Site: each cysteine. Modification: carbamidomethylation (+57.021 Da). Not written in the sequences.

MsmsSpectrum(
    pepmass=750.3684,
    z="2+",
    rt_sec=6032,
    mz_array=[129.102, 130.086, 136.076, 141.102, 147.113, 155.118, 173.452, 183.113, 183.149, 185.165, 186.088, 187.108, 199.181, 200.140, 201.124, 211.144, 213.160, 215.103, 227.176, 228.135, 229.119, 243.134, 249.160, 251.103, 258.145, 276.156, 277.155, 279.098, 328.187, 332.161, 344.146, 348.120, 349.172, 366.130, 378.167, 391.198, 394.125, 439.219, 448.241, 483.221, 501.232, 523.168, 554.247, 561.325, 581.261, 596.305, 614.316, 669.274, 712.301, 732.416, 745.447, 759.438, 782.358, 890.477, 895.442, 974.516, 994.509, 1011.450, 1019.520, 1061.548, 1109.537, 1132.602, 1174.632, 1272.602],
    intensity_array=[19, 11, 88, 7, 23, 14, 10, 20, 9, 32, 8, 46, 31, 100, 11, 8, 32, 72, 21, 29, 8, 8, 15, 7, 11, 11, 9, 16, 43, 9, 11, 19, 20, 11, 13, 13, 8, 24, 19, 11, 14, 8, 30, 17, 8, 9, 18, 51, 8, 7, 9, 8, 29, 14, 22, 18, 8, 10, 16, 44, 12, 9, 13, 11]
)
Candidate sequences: {"NLYDVLLN[+0.9840]DYEK": "firm"}
Molecular formula: C68H102N14O24
Organism: Fusobacterium nucleatum
Precursor neutral mass: 1498.722 Da
Order taken from the database: N1-L2
Peak identities:
129.102,y1-H2O
130.086,y1-NH3
136.076,imm(Y)
147.113,y1
200.140,a2
228.135,b2
258.145,y2-H2O
276.156,y2
328.187,internal-DVL
344.146,internal-LN[+0.9840]D
378.167,internal-YDV
391.198,b3
394.125,internal-N[+0.9840]DY
439.219,y3
523.168,internal-N[+0.9840]DYE
554.247,y4
669.274,y5
782.358,y6
895.442,y7
994.509,y8
1109.537,y9
1272.602,y10

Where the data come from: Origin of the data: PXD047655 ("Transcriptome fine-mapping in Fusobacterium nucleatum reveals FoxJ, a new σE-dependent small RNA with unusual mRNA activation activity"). Species of origin: Fusobacterium nucleatum subsp. nucleatum ATCC 23726. Conditions of this sample: strain: ATCC 23726; material: cells; genome: NZ_CP028109.1. Proteins were digested with trypsin. Spectra were acquired by HCD fragmentation; the instrument was Orbitrap Fusion.